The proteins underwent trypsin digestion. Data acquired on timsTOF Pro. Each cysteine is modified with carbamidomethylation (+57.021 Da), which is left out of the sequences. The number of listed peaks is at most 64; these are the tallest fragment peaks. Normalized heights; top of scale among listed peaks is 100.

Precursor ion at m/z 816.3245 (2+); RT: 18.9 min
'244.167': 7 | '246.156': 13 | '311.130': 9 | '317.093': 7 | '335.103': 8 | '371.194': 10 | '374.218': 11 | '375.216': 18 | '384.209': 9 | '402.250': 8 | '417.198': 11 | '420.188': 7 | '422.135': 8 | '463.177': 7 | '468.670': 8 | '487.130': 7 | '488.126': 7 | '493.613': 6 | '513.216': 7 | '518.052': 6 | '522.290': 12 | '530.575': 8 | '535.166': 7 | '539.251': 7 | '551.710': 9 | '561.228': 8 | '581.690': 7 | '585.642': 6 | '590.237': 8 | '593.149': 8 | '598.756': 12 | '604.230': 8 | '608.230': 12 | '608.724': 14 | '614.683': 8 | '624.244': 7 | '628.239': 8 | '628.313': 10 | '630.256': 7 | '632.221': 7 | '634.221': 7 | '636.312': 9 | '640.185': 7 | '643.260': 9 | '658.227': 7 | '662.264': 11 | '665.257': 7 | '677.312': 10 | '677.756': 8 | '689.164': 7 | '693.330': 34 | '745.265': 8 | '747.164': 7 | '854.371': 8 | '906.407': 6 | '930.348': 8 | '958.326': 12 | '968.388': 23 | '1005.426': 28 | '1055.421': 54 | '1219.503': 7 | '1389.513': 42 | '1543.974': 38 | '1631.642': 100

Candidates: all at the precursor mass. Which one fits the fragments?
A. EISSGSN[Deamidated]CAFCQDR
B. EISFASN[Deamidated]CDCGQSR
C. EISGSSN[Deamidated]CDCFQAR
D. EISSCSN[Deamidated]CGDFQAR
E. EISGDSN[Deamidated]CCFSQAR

D, sequence EISSCSN[Deamidated]CGDFQAR.

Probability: 99%
Marked peaks: 1631.642 -> parent, 1055.421 -> y9, 1389.513 -> y12, 693.330 -> y6, 968.388 -> y8, 246.156 -> y2, 608.230 -> y10^2, 374.218 -> y3, 417.198 -> b4, 636.312 -> y5, 335.103 -> int SSC, 422.135 -> int SSCS, 317.093 -> int SSC-H2O